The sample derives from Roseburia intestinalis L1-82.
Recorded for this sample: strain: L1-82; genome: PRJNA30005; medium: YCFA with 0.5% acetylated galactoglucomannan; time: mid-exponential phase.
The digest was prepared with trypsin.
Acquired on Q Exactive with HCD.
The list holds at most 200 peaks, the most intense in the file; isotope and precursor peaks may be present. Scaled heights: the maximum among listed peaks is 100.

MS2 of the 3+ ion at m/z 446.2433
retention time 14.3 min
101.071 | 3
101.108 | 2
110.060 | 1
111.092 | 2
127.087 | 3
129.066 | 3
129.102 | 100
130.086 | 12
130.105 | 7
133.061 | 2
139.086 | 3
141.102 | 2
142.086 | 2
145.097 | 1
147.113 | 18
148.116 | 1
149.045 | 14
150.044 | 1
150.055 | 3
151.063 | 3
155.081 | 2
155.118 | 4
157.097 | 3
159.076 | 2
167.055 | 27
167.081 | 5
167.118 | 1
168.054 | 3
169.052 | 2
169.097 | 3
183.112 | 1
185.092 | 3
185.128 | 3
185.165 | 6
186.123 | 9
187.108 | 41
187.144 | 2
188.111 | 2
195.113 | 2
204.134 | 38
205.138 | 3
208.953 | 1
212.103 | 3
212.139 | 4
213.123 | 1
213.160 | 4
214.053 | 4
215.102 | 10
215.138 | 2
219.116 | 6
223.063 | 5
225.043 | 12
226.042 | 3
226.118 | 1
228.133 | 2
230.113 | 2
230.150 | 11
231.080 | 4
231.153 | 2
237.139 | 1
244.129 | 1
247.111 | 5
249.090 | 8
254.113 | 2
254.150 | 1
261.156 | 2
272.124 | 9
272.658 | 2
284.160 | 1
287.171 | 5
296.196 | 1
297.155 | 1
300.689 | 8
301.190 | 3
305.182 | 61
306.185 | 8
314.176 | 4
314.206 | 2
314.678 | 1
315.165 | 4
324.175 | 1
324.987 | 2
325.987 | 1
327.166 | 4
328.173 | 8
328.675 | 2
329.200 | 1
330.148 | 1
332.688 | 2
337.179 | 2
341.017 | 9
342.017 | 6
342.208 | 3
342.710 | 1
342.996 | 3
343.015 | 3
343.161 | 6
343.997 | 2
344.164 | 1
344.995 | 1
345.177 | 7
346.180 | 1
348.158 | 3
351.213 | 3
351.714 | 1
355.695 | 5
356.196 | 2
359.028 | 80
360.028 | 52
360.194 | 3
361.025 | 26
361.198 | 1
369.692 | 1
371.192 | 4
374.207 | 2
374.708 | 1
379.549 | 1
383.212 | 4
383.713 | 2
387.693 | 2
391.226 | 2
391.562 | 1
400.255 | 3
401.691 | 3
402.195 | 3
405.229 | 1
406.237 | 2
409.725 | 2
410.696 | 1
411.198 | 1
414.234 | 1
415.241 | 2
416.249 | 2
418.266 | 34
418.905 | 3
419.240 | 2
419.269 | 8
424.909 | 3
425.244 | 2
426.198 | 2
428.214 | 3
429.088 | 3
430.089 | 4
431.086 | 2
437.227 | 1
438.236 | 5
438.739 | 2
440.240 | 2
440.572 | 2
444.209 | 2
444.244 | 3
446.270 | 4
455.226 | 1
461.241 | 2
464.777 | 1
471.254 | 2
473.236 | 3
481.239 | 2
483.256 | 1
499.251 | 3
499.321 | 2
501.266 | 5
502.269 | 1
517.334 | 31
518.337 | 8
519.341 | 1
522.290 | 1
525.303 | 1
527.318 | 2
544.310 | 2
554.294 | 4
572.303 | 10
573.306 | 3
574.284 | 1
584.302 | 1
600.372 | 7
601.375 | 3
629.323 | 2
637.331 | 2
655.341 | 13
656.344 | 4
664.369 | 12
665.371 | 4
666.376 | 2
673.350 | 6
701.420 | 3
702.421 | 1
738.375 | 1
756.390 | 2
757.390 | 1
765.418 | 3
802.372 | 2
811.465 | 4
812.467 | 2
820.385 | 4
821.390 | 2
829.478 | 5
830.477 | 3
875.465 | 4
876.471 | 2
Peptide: TKDVGATM(ox)VITGK
Assignment confidence: secure
Molecular formula: C56H101N15O20S; Calculated monoisotopic mass: 1335.7068 Da; Precursor error: +0.9 ppm; Share of listed intensity explained: 63%; Bond coverage: 11 of 12; Order not shown by the fragments: T1-K2
Ions assigned: 101.071 internal-GA-CO, 101.108 imm(K), 129.066 internal-GA, 129.102 y1-H2O, 130.086 y1-NH3, 130.105 y1-H2O 13C, 147.113 y1, 148.116 y1 13C, 157.097 internal-VG, 159.076 internal-TG, 185.165 internal-VI-CO, 186.123 y2-H2O, 187.108 y2-NH3, 187.144 internal-IT-CO, 188.111 y2-NH3 13C, 204.134 y2, 205.138 y2 13C, 212.103 internal-GAT-H2O, 212.139 b2-H2O, 213.123 b2-NH3, 213.160 internal-VI, 215.102 internal-DV, 215.138 internal-IT, 219.116 internal-M(ox)V-CO, 228.133 internal-VGA, 230.113 internal-GAT, 230.150 b2, 231.080 internal-TM(ox)-H2O, 231.153 b2 13C, 244.129 internal-KD, 247.111 internal-M(ox)V, 249.090 internal-TM(ox), 272.124 internal-DVG, 287.171 y3-H2O, 296.196 internal-VIT-H2O, 300.689 y6-CH4SO++, 301.190 y6-CH4SO++ 13C, 305.182 y3, 306.185 y3 13C, 314.206 internal-VIT, 324.175 y6-NH3++, 327.166 b3-H2O, 328.173 b7-H2O++, 328.675 b7-H2O++ 13C, 330.148 internal-TM(ox)V-H2O, 332.688 y6++, 337.179 b7++, 343.161 internal-DVGA, 344.164 internal-DVGA 13C, 345.177 b3, 346.180 b3 13C, 348.158 internal-TM(ox)V, 351.213 y7-CH4SO++, 351.714 y7-CH4SO++ 13C, 360.194 internal-M(ox)VI, 361.198 internal-M(ox)VI 13C, 374.207 y7-H2O++, 374.708 y7-H2O++ 13C, 383.212 y7++, 383.713 y7++ 13C, 400.255 y4-H2O, 401.691 b8-H2O++, 402.195 b8-H2O++ 13C, 409.725 y8-H2O++, 410.696 b8++, 416.249 a4, 418.266 y4, 419.269 y4 13C, 424.909 prec-CH4SO+++, 425.244 prec-CH4SO+++ 13C, 438.236 y9-H2O++, 438.739 y9-H2O++ 13C, 440.240 prec-H2O+++, 440.572 prec-H2O+++ 13C, 444.244 b4, 461.241 internal-TM(ox)VI, 483.256 b5-H2O, 499.321 y5-H2O, 501.266 b5, 502.269 b5 13C, 517.334 y5, 518.337 y5 13C, 519.341 y5 13C2, 522.290 y11-CH4SO++, 544.310 a6, 554.294 y11++, 572.303 b6, 573.306 b6 13C, 600.372 y6-CH4SO, 601.375 y6-CH4SO 13C, 655.341 b7-H2O, 656.344 b7-H2O 13C, 664.369 y6, 665.371 y6 13C, 666.376 y6 13C2, 673.350 b7, 701.420 y7-CH4SO, 702.421 y7-CH4SO 13C, 756.390 b8-CH4SO, 757.390 b8-CH4SO 13C, 765.418 y7, 802.372 b8-H2O, 820.385 b8, 821.390 b8 13C, 829.478 y9-CH4SO, 830.477 y9-CH4SO 13C, 875.465 y9-H2O, 876.471 y9-H2O 13C